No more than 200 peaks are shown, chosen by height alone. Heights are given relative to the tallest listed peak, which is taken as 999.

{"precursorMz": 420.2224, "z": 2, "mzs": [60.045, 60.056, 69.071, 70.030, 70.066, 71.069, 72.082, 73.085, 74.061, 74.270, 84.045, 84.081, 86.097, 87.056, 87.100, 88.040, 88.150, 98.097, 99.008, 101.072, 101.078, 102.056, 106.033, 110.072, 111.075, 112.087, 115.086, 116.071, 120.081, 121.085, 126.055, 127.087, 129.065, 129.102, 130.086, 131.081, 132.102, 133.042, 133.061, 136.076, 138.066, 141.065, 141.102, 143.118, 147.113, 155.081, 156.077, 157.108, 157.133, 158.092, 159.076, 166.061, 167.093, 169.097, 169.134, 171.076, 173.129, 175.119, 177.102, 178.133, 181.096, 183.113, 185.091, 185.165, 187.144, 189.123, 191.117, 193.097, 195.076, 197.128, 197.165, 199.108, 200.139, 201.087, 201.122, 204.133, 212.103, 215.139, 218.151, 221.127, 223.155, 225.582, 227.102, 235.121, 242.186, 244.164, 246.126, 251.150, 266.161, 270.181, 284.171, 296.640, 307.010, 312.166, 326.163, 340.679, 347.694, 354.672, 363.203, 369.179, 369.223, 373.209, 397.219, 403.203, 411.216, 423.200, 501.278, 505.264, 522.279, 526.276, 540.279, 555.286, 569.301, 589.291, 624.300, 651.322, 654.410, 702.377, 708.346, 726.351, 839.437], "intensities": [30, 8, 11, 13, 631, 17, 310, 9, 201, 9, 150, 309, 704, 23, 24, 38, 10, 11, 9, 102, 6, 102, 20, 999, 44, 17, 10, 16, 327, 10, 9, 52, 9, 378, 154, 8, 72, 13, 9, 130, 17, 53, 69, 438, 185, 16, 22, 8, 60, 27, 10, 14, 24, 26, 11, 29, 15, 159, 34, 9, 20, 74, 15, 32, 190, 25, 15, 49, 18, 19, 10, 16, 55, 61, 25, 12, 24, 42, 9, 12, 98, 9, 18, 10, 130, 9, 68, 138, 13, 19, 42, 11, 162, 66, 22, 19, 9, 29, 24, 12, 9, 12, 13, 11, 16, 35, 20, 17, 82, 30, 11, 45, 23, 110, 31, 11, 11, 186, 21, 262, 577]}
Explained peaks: no ion series assigned
Ranking: unknown
Neutral mass: 838.430 Da

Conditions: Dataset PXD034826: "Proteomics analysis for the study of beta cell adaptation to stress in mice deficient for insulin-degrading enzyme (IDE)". The sample was obtained from Mus musculus. Cleaved with trypsin. Mass spectrometer: timsTOF. Fragments with a clear isotope pattern were recalculated as singly charged ions.